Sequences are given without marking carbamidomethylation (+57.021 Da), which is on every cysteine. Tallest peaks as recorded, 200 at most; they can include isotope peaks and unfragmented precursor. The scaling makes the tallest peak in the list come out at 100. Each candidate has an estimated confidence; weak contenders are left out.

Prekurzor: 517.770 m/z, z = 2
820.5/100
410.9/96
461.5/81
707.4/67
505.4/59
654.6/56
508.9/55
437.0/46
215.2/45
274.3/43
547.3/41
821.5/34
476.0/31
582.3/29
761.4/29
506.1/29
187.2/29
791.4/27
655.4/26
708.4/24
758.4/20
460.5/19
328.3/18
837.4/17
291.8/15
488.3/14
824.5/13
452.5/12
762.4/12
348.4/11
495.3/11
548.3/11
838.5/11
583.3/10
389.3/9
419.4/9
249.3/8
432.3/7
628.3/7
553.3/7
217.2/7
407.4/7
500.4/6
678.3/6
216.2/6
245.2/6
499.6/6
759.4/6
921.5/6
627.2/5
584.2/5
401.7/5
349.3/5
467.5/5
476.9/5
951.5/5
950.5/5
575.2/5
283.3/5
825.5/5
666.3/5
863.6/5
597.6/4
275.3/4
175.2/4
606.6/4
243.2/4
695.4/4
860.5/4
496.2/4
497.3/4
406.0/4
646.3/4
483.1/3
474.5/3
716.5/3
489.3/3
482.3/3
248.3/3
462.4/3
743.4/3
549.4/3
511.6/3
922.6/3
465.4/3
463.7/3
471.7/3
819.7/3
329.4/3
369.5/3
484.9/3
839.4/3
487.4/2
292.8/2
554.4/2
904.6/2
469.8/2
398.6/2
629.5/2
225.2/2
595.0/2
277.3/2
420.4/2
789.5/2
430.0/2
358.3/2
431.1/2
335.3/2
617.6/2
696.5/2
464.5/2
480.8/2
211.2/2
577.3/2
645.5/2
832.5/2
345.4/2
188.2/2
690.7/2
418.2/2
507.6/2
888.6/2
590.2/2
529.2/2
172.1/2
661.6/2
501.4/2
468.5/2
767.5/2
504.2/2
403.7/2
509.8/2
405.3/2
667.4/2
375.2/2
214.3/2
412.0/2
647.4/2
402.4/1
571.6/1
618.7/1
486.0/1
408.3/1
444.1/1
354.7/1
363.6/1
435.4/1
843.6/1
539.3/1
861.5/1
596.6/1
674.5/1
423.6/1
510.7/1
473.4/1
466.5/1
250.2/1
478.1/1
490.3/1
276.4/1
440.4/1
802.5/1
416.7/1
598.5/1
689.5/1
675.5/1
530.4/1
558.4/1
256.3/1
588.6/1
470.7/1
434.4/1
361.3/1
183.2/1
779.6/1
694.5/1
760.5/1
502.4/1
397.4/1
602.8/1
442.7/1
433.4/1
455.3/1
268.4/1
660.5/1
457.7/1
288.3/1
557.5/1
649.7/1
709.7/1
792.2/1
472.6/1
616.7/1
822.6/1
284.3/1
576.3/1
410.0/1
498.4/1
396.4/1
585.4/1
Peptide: TLLCSADVR
Match confidence: 99%
Modified residues: only the fixed ones; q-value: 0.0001; Neutral mass: 1033.525 Da
Marked peaks: y1 (175.2) | a2 (187.2) | b2 (215.2) | y2 (274.3) | b3 (328.3) | y3 (389.3) | y7 2+ (410.9) | b4 (488.3) | b4 13C (489.3) | parent-H2O 2+ (508.9) | y5 (547.3) | y5 13C (548.3) | b6 (646.3) | b6 13C (647.4) | y6 (707.4) | y6 13C (708.4) | b7-H2O (743.4) | b7 (761.4) | b7 13C (762.4) | y7 (820.5) | y7 13C (821.5) | b8 (860.5) | b8 13C (861.5)

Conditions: Sample from Magallana gigas. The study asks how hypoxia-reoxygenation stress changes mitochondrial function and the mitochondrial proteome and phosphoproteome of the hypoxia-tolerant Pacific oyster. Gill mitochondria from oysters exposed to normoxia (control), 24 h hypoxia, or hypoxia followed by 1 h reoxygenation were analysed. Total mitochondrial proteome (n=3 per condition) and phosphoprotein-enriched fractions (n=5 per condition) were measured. Sample details: material: gill mitochondria; extract: phosphoprotein-enriched mitochondrial proteins. The protein sample was treated with trypsin for digestion. Fragments were measured at unit resolution, so match them within 0.5 m/z.